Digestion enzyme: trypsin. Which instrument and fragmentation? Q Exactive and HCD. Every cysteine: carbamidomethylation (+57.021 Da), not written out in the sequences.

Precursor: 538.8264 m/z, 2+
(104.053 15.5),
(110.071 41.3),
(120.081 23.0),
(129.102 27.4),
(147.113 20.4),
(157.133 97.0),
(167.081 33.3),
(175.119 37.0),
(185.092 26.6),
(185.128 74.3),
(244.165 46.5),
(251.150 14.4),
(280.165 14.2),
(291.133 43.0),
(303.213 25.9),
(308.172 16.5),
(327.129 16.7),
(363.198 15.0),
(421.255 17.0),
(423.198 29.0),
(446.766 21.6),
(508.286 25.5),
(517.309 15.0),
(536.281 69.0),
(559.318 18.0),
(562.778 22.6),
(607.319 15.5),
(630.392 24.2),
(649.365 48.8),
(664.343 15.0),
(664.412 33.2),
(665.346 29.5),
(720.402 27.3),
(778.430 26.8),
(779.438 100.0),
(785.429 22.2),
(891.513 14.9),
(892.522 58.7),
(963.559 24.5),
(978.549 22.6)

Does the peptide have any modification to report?
None.

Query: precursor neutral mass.
Result 1075.638 Da; calc: (m/z − 1.00728) × 2.

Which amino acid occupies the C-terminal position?
K = lysine.

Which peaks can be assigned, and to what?
immonium H (110.071); y1-H2O (129.102); y1 (147.113); a2 (157.133); b2 (185.128); y2 (244.165); internal-LH (251.150); internal-GLH (308.172); internal-GLHL (421.255); internal-DGLH (423.198); y8^2 (446.766); y6 (664.412); b7 (720.402); y7 (779.438); y8 (892.522); y9 (963.559)

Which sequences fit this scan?
LAIDGLHLPK
Estimated probability: 0.99

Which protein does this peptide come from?
Neuralized-like protein 2 (NEURL2, Q9BR09), residues 267 to 276.

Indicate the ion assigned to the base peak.
What appears at m/z 779.438 is y7, namely the last 7 residues (DGLHLPK), charge 1+.

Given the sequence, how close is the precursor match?
-0.7 ppm, based on a calculated m/z of 538.8268.